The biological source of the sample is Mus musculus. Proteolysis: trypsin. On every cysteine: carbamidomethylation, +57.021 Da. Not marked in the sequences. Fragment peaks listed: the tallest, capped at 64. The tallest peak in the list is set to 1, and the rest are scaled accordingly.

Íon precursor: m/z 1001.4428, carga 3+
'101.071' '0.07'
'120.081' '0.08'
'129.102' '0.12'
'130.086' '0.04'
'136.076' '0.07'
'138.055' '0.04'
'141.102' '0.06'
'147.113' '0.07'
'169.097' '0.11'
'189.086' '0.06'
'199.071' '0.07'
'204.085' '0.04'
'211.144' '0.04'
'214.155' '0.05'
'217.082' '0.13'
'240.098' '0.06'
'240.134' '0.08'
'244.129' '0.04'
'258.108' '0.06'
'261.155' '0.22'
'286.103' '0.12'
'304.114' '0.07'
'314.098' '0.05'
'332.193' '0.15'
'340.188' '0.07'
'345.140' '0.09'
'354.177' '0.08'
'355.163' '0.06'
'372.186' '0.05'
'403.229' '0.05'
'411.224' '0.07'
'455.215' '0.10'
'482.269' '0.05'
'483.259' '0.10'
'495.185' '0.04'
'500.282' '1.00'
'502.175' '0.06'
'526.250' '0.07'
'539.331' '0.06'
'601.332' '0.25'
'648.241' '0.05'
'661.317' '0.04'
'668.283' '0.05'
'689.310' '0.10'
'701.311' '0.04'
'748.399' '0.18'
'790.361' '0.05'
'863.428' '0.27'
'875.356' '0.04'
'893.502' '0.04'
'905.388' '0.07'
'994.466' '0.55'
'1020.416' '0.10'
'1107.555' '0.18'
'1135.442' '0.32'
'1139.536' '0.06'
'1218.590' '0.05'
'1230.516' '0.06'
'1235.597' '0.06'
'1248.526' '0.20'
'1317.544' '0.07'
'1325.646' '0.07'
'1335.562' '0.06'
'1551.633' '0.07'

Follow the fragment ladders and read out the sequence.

A neutral mass of 3001.307 Da follows from the precursor at m/z 1001.4428 with charge 3+.

The y series goes from the C-terminus, and its starting value is water plus a proton (19.018):
y1 147.113: +128.095 = K
y2 261.155: +114.042 = N
y3 332.193: +71.038 = A
y4 403.229: +71.036 = A
y5 500.282: +97.053 = P
y6 601.332: +101.050 = T
y7 748.399: +147.067 = F
y8 863.428: +115.029 = D
y9 994.466: +131.038 = M
y10 1107.555: +113.089 = L/I
y11 1235.597: +128.042 = Q
How far from the last y ion to MH+? 1766.72 = an unassigned stretch

b series, N-terminal end first, starting from the mass of a proton (1.007):
b2 169.097: +168.090 = a gap, perhaps A + P
b4 411.224: +242.127 = a gap, perhaps E + L/I, or K + N
b5 526.250: +115.026 = D
b6 689.310: +163.060 = Y
b7 790.361: +101.051 = T
b8 905.388: +115.027 = D
b9 1020.416: +115.028 = D
b10 1135.442: +115.026 = D
b11 1248.526: +113.084 = L/I
b12 1335.562: +87.036 = S
b14 1551.633: +216.071 = a gap, perhaps D + T, or E + S

Across the two ladders, b 1551.633 to the complement of y 1235.597: 216.09 = a gap, perhaps D + T, or E + S

The steps fix <gap 168.090><gap 242.127>DYTDDDLS<gap 216.071><gap 216.09>QLMDFTPAANK, where a mass stands for residues that they leave open. Mass does not tell L from I, so L stands for either.

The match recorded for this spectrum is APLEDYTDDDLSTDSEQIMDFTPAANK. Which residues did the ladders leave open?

AP accounts for the 168.090 gap (calc. 168.090).
LE accounts for the 242.127 gap (calc. 242.127).
TD accounts for the 216.071 gap (calc. 216.075).
SE accounts for the 216.09 gap (calc. 216.075).
The peptide's calculated mass is 3001.302 Da.

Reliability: almost certain, 99%
Peak labels: y5 = 500.28, y9 = 994.47, b10 = 1135.44, y8 = 863.43, y6 = 601.33, y2 = 261.16, b11 = 1248.53, y10 = 1107.56, y7 = 748.40, y3 = 332.19, int. TD = 217.08, int. STD-H2O = 286.10, y1-H2O = 129.10, b2 = 169.10, b9 = 1020.42, int. PLED = 455.22, y5-NH3 = 483.26, b6 = 689.31, int. SEQ = 345.14, int. PAAN = 354.18, imm. F = 120.08, int. PAA = 240.13, imm. Q = 101.07, b5 = 526.25, b14 = 1551.63, b8 = 905.39, y1 = 147.11, b12-H2O = 1317.54, int. TD-H2O = 199.07, int. PLE = 340.19, int. STD = 304.11, b4 = 411.22, imm. Y = 136.08, y11 = 1235.60, int. ST = 189.09, b12 = 1335.56, int. EQ-H2O = 240.10, b11-H2O = 1230.52, a2 = 141.10, int. EQ = 258.11, b7 = 790.36, y11-NH3 = 1218.59, y4 = 403.23, int. PL = 211.14, a6 = 661.32, y1-NH3 = 130.09, y2-NH3 = 244.13